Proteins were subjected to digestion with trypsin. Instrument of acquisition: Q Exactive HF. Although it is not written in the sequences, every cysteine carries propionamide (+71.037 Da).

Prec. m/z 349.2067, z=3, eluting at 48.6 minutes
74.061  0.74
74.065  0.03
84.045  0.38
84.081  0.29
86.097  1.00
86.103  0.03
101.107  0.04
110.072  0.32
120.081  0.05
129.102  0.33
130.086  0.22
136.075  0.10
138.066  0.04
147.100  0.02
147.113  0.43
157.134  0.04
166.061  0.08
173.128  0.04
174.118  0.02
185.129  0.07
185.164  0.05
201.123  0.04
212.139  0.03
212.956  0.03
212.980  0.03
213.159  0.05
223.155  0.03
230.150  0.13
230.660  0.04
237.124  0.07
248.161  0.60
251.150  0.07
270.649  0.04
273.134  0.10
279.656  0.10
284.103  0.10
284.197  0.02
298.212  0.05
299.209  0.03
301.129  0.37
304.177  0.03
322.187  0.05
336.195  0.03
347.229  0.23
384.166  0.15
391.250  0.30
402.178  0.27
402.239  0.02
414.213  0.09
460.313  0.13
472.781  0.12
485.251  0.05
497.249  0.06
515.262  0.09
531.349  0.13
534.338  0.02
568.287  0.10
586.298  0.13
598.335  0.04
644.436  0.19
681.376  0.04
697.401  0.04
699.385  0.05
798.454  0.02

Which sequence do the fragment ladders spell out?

The uncharged mass of the precursor at m/z 349.2067 (3+) is 1044.598 Da.

Start at 19.018 (water plus a proton) and follow the y series from the C-terminus:
y1 147.113: +128.095 = K
y2 248.161: +101.048 = T
y3 347.229: +99.068 = V
y4 460.313: +113.084 = L/I
y5 531.349: +71.036 = A
y6 644.436: +113.087 = L/I
Intact peptide (MH+) less the final y ion: 401.17 = a gap of unknown composition

b ladder, starting at 1.007 for a proton, read from the N-terminus:
b? 402.178: +401.171 = a gap of unknown composition
b? 515.262: +113.084 = L/I
b? 586.298: +71.036 = A
b? 699.385: +113.087 = L/I
b? 798.454: +99.069 = V
MH+ - H2O - last b ion: 229.14 = a gap, perhaps K + T

The steps fix [401.171 Da]LALVTK, where a mass stands for residues that they leave open. I and L are not distinguished.

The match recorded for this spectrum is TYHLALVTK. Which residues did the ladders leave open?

401.171 = TYH (calculated 401.170)
The whole peptide comes to 1044.597 Da, against 1044.598 measured.

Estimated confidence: 0.99
Assignments: 74.061 [y1++] | 84.081 [K-NH3 immonium] | 86.097 [L/I immonium] | 101.107 [K immonium] | 110.072 [H immonium] | 129.102 [y1-H2O+] | 130.086 [y1-NH3+] | 136.075 [Y immonium] | 147.113 [y1+] | 157.134 [int(LA-CO)] | 173.128 [int(VT-CO)] | 174.118 [y3++] | 185.129 [int(LA)] | 185.164 [int(LV-CO)] | 201.123 [int(VT)] | 213.159 [int(LV)] | 223.155 [int(HL-CO)] | 230.150 [y2-H2O+] | 230.660 [y4++] | 237.124 [a2+] | 248.161 [y2+] | 251.150 [int(HL)] | 273.134 [int(YH-CO)] | 284.197 [int(ALV)] | 298.212 [int(LAL)] | 301.129 [int(YH)] | 322.187 [int(HLA)] | 347.229 [y3+] | 384.166 [b3-H2O+] | 391.250 [y7++] | 402.178 [b3+] | 414.213 [int(YHL)] | 460.313 [y4+] | 472.781 [y8++] | 485.251 [int(YHLA)] | 497.249 [b4-H2O+] | 515.262 [b4+] | 531.349 [y5+] | 568.287 [b5-H2O+] | 586.298 [b5+] | 644.436 [y6+] | 681.376 [b6-H2O+] | 699.385 [b6+] | 798.454 [b7+]